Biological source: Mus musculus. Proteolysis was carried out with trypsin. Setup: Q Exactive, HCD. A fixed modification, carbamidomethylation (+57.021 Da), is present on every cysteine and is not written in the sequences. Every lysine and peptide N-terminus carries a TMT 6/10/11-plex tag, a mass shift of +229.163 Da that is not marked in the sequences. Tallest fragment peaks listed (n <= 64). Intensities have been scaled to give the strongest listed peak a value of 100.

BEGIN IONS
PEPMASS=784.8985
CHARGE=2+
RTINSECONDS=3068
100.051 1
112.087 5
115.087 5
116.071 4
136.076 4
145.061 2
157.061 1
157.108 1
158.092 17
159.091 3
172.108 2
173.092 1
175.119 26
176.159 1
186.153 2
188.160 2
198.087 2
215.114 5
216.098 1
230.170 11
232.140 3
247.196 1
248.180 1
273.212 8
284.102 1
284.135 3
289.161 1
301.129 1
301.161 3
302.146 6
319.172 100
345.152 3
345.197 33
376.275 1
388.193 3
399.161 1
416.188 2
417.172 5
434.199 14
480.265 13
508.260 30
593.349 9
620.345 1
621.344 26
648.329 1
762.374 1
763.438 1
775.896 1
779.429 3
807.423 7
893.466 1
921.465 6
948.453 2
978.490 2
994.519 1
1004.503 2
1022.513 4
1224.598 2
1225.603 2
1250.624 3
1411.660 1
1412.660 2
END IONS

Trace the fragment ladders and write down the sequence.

Taking the precursor at m/z 784.8985 with its charge of 2+, we get a neutral mass of 1567.782 Da.

y series (read from the C-terminus; start 19.018, water plus a proton):
y1 175.119: +156.101 = R
y2 232.140: +57.021 = G
y3 319.172: +87.032 = S
y4 434.199: +115.027 = possibly D
y6 648.329: +214.130 = a gap (could be L/I + T, in either order)
y7 762.374: +114.045 = N
y8 948.453: +186.079 = W
y10 1224.598: +276.145 = a gap (could be L/I + Y, in either order)
MH+ exceeds the last y ion by 344.19, corresponding to D with the terminal +229.16

b series, reading in from the N-terminus, initial value a proton (1.007):
b1 345.197: +344.190 = D with the terminal +229.16
b2 508.260: +163.063 = Y
b3 621.344: +113.084 = L/I
b4 807.423: +186.079 = W
b5 921.465: +114.042 = N
b6 1022.513: +101.048 = T
b8 1250.624: +228.111 = a gap (could be D + L/I, or E + V, or M + P, in either order)
The whole peptide (MH+ - H2O) lies 300.16 above the last b ion, matching unidentified residues

Between the cleavages of b 1022.513 and y 434.199, by the precursor mass: 113.08 = L/I

These singly charged ions give only part of the sequence: DYLWNTL[gap 115.027]SGR. L is written for L/I.

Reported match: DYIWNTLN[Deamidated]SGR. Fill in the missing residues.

115.027 = N[Deamidated] (calculated 115.027)
The peptide's calculated mass is 1567.783 Da.

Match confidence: very high, 99%
Annotated peaks: {"imm R-17": 112.087, "imm Y": 136.076, "int SG": 145.061, "y1-18": 157.108, "y1-17": 158.092, "imm W": 159.091, "y1": 175.119, "int NT-18": 198.087, "y2-17": 215.114, "int NT": 216.098, "intact tag": 230.170, "y2": 232.140, "int WN": 301.129, "y3-18": 301.161, "y3-17": 302.146, "y3": 319.172, "b1": 345.197, "y4-18": 416.188, "y4-17": 417.172, "y4": 434.199, "a2": 480.265, "b2": 508.260, "a3": 593.349, "b3": 621.344, "y6": 648.329, "y7": 762.374, "prec-18(2+)": 775.896, "a4": 779.429, "b4": 807.423, "a5": 893.466, "b5": 921.465, "y8": 948.453, "a6": 994.519, "b6-18": 1004.503, "b6": 1022.513, "y10": 1224.598, "y10 isotope": 1225.603, "b8": 1250.624}